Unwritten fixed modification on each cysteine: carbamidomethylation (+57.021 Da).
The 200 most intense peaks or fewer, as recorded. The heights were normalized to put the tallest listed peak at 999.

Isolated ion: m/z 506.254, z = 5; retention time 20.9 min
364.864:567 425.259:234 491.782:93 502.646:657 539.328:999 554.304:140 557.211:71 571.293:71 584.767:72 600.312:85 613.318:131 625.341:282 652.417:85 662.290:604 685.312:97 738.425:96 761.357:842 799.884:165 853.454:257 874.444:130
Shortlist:
1. ESDKDKIICNVDEKDIAEHLR (fairly high)
Monoisotopic mass: 2526.2384 Da
Bond coverage: 8 of 20
Measured neutral mass: 2526.234 Da
Order taken from the database: E1-I7, C9-V11, D12-K14, H19-R21
Marked peaks: 425.259 = y3+, 554.304 = y4+, 571.293 = y14+++, 613.318 = y10++, 625.341 = y5+, 685.312 = b6-H2O+, 738.425 = y6+, 799.884 = y13++, 853.454 = y7+

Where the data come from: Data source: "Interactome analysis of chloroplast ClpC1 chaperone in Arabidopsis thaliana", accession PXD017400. Sample organism: Arabidopsis thaliana. In vivo substrate trapping of the chloroplast chaperone CLPC1 in Arabidopsis thaliana. Rosette leaf extracts from plants expressing STREPII-tagged CLPC1 wild type or a Walker B trap mutant were affinity purified and analysed by gel-slice LC-MS/MS to find enriched interactors. Conditions of this sample: material: rosette leaf, StrepTactin affinity eluate. Protein cleavage by trypsin. Data acquired on Q Exactive.